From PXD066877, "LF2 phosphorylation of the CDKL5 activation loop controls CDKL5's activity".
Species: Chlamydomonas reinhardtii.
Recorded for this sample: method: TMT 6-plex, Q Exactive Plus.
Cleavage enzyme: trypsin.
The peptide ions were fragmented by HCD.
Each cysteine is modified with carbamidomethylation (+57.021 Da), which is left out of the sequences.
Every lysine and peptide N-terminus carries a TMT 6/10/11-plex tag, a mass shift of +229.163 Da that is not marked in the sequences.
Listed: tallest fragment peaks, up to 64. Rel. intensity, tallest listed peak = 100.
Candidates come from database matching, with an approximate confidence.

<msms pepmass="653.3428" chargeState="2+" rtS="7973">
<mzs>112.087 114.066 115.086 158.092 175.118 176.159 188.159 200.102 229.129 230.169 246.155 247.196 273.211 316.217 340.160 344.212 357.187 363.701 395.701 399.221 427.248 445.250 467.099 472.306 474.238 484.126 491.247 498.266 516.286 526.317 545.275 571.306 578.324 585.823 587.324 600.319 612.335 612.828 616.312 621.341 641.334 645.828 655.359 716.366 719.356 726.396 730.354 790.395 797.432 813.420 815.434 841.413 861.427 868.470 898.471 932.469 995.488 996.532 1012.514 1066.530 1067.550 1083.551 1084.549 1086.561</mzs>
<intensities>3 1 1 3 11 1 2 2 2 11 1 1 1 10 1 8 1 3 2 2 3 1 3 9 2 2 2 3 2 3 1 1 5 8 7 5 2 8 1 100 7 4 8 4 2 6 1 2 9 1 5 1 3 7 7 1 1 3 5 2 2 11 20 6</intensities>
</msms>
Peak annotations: {"175.118": "y1", "246.155": "y2", "445.250": "y4", "516.286": "y5", "587.324": "y6", "716.366": "y7", "815.434": "y8", "344.212": "b1", "491.247": "b2", "719.356": "b4", "790.395": "b5", "861.427": "b6", "932.469": "b7", "158.092": "y1-NH3", "229.129": "y2-NH3", "357.187": "y3-NH3", "898.471": "y9-CH4SO", "427.248": "b2-CH4SO", "526.317": "b3-CH4SO", "655.359": "b4-CH4SO", "726.396": "b5-CH4SO", "797.432": "b6-CH4SO", "868.470": "b7-CH4SO", "996.532": "b8-CH4SO", "316.217": "a1", "621.341": "parent-CH4SO++", "112.087": "Imm-R-NH3", "230.169": "intact tag"}
Sequence: NM(+15.99)VEAAAQAR
Estimated probability: 99%
Runners-up: n/a
Modified residues: oxidation on M2 | Intensity explained: 63% | Bonds covered: 9 of 9 | Neutral mass: 1304.671 Da | Residues whose order the peaks leave open: none